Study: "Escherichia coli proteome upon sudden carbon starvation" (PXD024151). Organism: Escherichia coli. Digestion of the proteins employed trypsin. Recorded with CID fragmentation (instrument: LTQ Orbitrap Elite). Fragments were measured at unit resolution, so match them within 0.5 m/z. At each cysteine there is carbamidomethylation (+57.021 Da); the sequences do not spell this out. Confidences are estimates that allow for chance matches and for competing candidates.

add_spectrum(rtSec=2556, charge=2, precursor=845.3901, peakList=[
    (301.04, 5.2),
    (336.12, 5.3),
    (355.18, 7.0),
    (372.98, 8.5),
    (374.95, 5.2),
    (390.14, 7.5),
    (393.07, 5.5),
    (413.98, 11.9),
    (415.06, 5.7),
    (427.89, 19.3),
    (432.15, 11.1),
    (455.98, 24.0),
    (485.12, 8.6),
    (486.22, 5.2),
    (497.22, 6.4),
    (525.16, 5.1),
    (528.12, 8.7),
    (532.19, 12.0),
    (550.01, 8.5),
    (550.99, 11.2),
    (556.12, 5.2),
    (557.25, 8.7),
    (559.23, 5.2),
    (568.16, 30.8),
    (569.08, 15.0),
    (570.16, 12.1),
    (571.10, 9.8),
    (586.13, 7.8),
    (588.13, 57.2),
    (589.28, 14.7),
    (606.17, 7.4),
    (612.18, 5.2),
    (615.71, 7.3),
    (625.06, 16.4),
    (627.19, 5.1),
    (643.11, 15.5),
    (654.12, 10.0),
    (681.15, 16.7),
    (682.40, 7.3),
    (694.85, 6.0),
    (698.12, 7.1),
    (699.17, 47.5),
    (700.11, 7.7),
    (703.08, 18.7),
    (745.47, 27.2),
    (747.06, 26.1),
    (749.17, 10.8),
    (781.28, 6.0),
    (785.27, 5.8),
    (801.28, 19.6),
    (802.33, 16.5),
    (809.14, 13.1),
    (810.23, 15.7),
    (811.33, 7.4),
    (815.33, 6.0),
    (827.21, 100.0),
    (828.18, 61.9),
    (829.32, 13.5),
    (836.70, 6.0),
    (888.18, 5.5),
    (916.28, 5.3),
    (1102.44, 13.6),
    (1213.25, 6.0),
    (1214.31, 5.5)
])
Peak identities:
427.89 y3 +PRR
588.13 y4 +C
703.08 y5 +D
615.71 y10 2+
694.85 y12 2+ +AS
745.47 y13 2+ +T
372.98 b4
557.25 b6 +SP
785.27 b8 +EV
916.28 b9 +M
1102.44 b11 +AD
355.18 b4-H2O
432.15 a5
589.28 y4 isotope
Ranking: {"AETASPEVMADCPRR": "99%"}
Modifications: only the fixed ones
Molecular formula: C67H112N22O25S2
Theoretical neutral mass: 1688.7610 Da
Precursor error: +2.7 ppm
Backbone bonds with an ion: 10 of 14
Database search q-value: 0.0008
Taxon: Escherichia coli
Neutral mass: 1688.766 Da
Order not shown by the fragments: A1-E2, E7-V8, P13-R15